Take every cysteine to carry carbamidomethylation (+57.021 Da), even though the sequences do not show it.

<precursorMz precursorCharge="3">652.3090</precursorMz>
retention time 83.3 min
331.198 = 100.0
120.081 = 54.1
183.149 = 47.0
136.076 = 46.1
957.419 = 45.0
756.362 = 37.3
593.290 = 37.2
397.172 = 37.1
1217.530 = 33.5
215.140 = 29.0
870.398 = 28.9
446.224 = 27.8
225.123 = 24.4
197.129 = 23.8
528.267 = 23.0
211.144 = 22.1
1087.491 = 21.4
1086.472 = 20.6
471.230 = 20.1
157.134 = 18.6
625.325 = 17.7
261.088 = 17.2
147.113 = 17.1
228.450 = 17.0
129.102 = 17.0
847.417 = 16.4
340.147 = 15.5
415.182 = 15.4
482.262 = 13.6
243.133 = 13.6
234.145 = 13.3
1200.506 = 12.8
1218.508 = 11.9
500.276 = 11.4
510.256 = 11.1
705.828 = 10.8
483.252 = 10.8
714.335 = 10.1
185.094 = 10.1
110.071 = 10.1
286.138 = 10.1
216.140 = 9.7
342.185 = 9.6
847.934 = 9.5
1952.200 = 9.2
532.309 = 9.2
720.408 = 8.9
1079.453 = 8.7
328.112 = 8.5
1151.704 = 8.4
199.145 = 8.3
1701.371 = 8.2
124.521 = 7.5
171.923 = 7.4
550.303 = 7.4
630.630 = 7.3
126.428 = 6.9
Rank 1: ELN(+0.98)GLPIMESNYFDPSK
ID confidence: 98%
Modifications: deamidation on N3
Monoisotopic mass: 1953.9030 Da
Mass error: +1.1 ppm
Cleavages seen: 12 of 16
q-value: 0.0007
Order taken from the database: E1-L2, N3-G4, I7-M8, E9-S10
Labelled peaks: [(147.113, "y1"), (234.145, "y2"), (331.198, "y3"), (446.224, "y4"), (593.290, "y5"), (756.362, "y6"), (870.398, "y7"), (1086.472, "y9"), (714.335, "y12^2"), (243.133, "b2"), (415.182, "b4"), (528.267, "b5"), (625.325, "b6"), (129.102, "y1-H2O"), (225.123, "b2-H2O"), (340.147, "b3-H2O"), (397.172, "b4-H2O"), (510.256, "b5-H2O"), (215.140, "a2"), (183.149, "LP-CO internal"), (185.094, "PS internal"), (211.144, "LP internal"), (261.088, "ME internal"), (286.138, "LN(+0.98)G internal"), (342.185, "PIM internal"), (471.230, "PIME internal"), (120.081, "immonium F"), (136.076, "immonium Y")]

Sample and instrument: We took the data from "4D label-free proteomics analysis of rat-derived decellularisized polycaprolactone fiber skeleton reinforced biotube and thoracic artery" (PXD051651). Material from Rattus norvegicus was analysed. Recorded for this sample: material: decellularized polycaprolactone fiber reinforced biotube. The proteins were cleaved with trypsin. Instrument: Orbitrap Fusion; fragmentation: HCD.